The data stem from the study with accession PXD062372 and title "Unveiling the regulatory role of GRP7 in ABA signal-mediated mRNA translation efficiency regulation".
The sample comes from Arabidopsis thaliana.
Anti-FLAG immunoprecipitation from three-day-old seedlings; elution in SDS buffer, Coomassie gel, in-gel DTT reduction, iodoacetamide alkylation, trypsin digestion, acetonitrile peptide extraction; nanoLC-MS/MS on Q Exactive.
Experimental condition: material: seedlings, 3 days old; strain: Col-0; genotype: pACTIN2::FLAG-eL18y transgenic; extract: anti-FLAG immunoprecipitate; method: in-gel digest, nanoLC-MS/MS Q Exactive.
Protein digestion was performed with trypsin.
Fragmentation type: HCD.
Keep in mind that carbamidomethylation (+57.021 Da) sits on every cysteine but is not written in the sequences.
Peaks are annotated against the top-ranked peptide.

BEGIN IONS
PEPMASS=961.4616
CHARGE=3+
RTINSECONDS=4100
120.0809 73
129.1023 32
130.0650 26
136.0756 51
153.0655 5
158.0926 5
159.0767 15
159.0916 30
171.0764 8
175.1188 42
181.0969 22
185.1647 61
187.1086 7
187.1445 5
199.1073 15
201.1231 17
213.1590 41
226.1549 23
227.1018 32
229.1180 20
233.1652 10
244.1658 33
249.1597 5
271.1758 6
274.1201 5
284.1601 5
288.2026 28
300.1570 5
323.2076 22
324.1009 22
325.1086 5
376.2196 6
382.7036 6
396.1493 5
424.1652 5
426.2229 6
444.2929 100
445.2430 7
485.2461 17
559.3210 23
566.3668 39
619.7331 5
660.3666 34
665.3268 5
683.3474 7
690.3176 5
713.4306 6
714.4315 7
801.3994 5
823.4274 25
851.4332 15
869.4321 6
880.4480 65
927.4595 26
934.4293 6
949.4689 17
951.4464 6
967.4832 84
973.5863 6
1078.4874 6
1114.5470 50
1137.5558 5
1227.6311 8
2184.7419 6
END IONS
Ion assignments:
175.1188: y1 +R
288.2026: y2 +I
444.2929: y4 +GV
559.3210: y5 +D
660.3666: y6 +T
823.4274: y7 +Y
880.4480: y8 +G
967.4832: y9 +S
1114.5470: y10 +F
1227.6311: y11 +L
213.1590: b2 +VI
376.2196: b3 +Y
951.4464: b8
158.0926: y1-17
271.1758: y2-17
949.4689: y9-18
934.4293: b8-17
185.1647: a2
159.0767: int. SA
201.1231: int. SL
274.1201: int. WS
324.1009: int. YC
120.0809: imm F
136.0756: imm Y
159.0916: imm W
Candidate: VIYCTSLNWSADGSTLFSGYTDGVIR
Estimated probability: 99%
Monoisotopic mass: 2881.3593 Da
Precursor mass error: +1.3 ppm
Bonds covered: 13 of 25
From protein: Small ribosomal subunit protein RACK1z (RACK1A, O24456)
Protein's organism: Arabidopsis thaliana
Observed mass: 2881.363 Da
Residues the ladder does not order: V1-I2, C4-N8, W9-T15, G23-V24